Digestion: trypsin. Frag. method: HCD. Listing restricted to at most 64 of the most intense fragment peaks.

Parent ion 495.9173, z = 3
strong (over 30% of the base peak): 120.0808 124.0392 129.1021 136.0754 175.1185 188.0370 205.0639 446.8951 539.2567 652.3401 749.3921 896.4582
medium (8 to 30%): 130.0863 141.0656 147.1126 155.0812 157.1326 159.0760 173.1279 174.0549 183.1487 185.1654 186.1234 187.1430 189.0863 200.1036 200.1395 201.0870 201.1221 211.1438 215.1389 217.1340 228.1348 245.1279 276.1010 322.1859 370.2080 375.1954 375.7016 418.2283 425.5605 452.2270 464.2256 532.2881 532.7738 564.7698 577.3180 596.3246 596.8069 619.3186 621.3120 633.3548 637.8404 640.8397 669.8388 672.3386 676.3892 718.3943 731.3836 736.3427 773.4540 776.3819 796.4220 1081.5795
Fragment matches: y1 +K (147.11); y4 +PSS (418.23); y6 +SK (633.35); y7 +Y (796.42); y10++ +NAM(+15.99) (564.77); y11++ +L (621.31); y12++ +P (669.84); y12+++ (446.90); b2 +FP (245.13); y1-H2O (129.10); y1-NH3 (130.09); y10-CH4SO++ (532.77); y12-CH4SO++ (637.84); a2 (217.13); Imm-F (120.08); Imm-Y (136.08)
Best match: FPLNAM(+15.99)YSKPSSK
Estimated probability: 0.95
Alternatives: none found
Modified residues: oxidation on M6 | Molecular formula: C67H104N16O20S | Calculated monoisotopic mass: 1484.7334 Da | Precursor mass error: -2.2 ppm | Share of listed intensity explained: 32% | Cleavages seen: 7 of 12 | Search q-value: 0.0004 | Organism: Stylophora pistillata | Cleavage: one end was not made by the enzyme | Order not shown by the fragments: N4-M6, S8-K9, P10-S12